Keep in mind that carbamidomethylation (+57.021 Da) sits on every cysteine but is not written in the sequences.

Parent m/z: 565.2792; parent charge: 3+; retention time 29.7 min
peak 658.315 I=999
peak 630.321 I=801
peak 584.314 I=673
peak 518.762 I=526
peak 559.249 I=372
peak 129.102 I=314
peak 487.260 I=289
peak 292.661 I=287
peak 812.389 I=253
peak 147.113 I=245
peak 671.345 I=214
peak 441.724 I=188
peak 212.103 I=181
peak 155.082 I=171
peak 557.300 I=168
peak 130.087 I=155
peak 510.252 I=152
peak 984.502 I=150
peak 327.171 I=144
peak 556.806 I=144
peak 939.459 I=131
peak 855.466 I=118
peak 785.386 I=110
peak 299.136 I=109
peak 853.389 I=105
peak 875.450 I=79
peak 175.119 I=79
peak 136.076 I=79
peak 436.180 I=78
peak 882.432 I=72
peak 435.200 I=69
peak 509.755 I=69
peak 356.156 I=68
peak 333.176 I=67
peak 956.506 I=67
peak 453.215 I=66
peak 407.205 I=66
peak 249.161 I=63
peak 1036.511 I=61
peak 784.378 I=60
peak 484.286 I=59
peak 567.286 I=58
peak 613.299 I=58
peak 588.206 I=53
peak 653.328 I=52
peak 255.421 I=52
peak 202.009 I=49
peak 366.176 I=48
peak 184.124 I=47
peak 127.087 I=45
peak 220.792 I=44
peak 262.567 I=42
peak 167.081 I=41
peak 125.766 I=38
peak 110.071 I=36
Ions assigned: y1 = 175.119, y4 = 487.260, y5 = 584.314, y5++ = 292.661, y6 = 671.345, y7 = 785.386, y8 = 882.432, y8++ = 441.724, y9 = 939.459, y10 = 1036.511, y10++ = 518.762, b5 = 559.249, b6 = 658.315, b8 = 812.389, y5-NH3 = 567.286, y6-H2O = 653.328, y6-H2O++ = 327.171, y10-H2O++ = 509.755, y10-NH3++ = 510.252, a6 = 630.321, internal PG-CO = 127.087, internal PG = 155.082, internal PN = 212.103, internal PNS = 299.136, internal GPNS = 356.156, internal PGPN = 366.176
Candidates:
#1 REESGVPGPNSPPTNR (high, 99%)
PTMs: none | Calculated monoisotopic mass: 1692.8180 Da | Cleavages seen: 9 of 15 | Source protein: Equilibrative nucleoside transporter 1 (Slc29a1, Q9JIM1) | Location: 263-278 | Taxon: Mus musculus | Precursor neutral mass: 1692.816 Da | Order not fixed by the main ion series: R1-G5, P13-N15

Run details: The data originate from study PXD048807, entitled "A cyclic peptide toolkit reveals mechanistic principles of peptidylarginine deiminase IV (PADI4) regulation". Origin (species): Mus musculus. Sample conditions: strain: E14 mouse embryonic stem cells; material: cell lysate; genotype: stable expression of human PADI4; extract: cyclic peptide pull-down. The protease used was trypsin. The instrument was Q Exactive, and the fragmentation method was HCD.